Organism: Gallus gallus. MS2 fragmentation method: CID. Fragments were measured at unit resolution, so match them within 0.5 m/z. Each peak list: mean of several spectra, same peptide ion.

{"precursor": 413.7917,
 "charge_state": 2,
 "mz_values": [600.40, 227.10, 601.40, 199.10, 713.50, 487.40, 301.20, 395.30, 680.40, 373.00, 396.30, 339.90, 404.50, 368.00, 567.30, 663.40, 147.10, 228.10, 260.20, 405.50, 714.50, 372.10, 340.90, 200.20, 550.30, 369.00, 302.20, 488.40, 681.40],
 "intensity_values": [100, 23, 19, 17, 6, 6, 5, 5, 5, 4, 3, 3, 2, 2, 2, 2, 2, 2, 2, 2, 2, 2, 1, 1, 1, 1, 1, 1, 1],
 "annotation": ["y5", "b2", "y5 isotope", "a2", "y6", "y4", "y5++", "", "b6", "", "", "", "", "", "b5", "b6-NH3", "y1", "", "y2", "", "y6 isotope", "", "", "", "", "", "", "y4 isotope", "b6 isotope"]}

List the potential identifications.
LLINLIK [very high, 99%]